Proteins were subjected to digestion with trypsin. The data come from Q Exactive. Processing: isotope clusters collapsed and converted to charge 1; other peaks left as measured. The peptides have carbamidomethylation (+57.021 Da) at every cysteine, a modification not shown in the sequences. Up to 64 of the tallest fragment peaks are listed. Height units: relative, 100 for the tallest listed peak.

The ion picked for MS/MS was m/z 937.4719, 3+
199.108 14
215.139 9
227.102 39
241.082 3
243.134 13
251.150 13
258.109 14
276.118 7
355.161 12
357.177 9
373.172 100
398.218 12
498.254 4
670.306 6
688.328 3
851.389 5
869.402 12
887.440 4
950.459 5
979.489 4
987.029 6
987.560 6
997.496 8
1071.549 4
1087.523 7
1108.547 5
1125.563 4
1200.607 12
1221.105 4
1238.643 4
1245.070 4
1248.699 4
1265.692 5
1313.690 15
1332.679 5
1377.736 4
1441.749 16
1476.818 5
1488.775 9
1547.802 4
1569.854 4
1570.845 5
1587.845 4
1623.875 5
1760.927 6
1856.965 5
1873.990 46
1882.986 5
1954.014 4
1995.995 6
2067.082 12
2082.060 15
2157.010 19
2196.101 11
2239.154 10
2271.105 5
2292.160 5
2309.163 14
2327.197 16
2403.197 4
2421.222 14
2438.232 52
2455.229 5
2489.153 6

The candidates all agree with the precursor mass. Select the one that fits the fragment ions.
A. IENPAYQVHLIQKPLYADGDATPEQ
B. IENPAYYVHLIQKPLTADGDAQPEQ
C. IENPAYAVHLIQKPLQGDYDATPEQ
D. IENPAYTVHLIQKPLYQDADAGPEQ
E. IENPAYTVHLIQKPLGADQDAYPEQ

B (IENPAYYVHLIQKPLTADGDAQPEQ). Matched b and y ion counts: 7 for A, 16 for B, 8 for C, 7 for D and 7 for E.

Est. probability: 0.99
Matched peaks: [(276.118, "y2"), (373.172, "y3"), (243.134, "b2"), (357.177, "b3"), (688.328, "b6"), (851.389, "b7"), (950.459, "b8"), (1087.523, "b9"), (1200.607, "b10"), (1313.690, "b11"), (1441.749, "b12"), (1569.854, "b13"), (2067.082, "b18"), (2239.154, "b20"), (2438.232, "b22"), (1332.679, "b24++"), (258.109, "y2-H2O"), (355.161, "y3-H2O"), (2292.160, "b21-H2O"), (2421.222, "b22-NH3"), (215.139, "a2"), (199.108, "internal-PE-CO"), (227.102, "internal-PE"), (251.150, "internal-HL"), (498.254, "internal-PLTAD"), (1570.845, "b13 isotope")]